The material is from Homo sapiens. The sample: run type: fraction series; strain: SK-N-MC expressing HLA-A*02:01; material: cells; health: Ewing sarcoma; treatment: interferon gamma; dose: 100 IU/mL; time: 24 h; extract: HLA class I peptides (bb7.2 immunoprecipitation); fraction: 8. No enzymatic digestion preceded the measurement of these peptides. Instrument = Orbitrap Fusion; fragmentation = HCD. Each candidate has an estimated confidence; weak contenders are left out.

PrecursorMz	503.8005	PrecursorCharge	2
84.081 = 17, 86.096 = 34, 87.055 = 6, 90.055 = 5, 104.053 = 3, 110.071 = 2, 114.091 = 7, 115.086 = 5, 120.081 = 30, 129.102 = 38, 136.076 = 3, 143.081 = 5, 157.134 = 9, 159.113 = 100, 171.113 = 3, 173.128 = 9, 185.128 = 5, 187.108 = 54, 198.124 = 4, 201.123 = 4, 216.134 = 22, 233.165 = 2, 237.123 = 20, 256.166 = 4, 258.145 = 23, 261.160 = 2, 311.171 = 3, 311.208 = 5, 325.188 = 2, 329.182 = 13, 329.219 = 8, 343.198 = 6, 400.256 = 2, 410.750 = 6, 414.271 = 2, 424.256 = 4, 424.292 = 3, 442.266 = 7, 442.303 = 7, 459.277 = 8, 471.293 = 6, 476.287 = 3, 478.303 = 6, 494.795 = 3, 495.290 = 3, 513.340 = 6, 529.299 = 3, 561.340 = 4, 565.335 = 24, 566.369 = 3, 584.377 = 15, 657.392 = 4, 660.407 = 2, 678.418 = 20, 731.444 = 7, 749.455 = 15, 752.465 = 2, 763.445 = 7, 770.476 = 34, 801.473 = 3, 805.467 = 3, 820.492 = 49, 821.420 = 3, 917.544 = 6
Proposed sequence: SVAALSKIFA
Chance of being right: 0.99
Runners-up: n/a
Modifications: none
Theoretical neutral mass: 1005.5859 Da
Cleavages seen: 8 of 9
Source protein: Solute carrier family 25 member 32 (SLC25A32, Q9H2D1)
Species: Homo sapiens
Marked peaks:
84.081 → immonium K-NH3
86.096 → immonium L/I
90.055 → y1
115.086 → int AA-CO
120.081 → immonium F
143.081 → int AA
157.134 → int AL-CO
159.113 → a2
171.113 → int VA
173.128 → int LS-CO
185.128 → int AL
187.108 → b2
198.124 → int SK-H2O
201.123 → int LS
216.134 → int SK
233.165 → int IF-CO
237.123 → y2
256.166 → int AAL
258.145 → b3
261.160 → int IF
311.171 → b4-H2O
311.208 → int LSK-H2O
329.182 → b4
329.219 → int LSK
343.198 → int AALS
400.256 → int ALSK
410.750 → y8²⁺
414.271 → a5
424.256 → b5-H2O
442.266 → b5
442.303 → int LSKI
459.277 → b9²⁺
476.287 → int SKIF
478.303 → y4
494.795 → precursor-H2O²⁺
495.290 → precursor-NH3²⁺
529.299 → b6
565.335 → y5
657.392 → b7
660.407 → y6-H2O
678.418 → y6
731.444 → y7-H2O
749.455 → y7
752.465 → b8-H2O
770.476 → b8
820.492 → y8
917.544 → b9